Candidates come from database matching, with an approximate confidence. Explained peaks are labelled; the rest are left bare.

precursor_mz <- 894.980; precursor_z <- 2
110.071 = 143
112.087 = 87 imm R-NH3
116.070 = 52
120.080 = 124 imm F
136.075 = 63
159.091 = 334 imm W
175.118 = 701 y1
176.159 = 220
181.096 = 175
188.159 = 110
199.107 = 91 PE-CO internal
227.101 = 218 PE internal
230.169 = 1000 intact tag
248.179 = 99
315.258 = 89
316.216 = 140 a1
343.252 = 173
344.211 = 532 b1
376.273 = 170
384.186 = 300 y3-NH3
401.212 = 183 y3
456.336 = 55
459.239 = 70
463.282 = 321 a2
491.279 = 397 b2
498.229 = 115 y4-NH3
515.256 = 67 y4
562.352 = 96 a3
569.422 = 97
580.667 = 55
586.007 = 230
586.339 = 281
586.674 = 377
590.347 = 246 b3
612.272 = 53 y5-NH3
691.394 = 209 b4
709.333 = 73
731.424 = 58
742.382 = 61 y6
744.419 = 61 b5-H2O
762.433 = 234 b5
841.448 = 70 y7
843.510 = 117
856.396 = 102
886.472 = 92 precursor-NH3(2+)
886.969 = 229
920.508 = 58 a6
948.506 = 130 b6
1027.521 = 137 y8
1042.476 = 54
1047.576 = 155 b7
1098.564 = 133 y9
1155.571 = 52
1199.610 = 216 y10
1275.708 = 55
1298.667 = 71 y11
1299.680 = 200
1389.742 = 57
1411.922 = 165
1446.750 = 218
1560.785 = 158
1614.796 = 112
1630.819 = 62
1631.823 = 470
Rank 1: [TMT6plex]-NFVTAWVINNPER (99%)
PTMs: a TMT 6/10/11-plex tag on the N-terminus | Explained intensity: 59% | Source protein: Uncharacterized protein (NEMVEDRAFT_v1g243682, A7S917)

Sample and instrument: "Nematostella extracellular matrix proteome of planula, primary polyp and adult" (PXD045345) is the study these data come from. Origin (species): Nematostella vectensis. Enzyme: trypsin. MS/MS acquired on Q Exactive.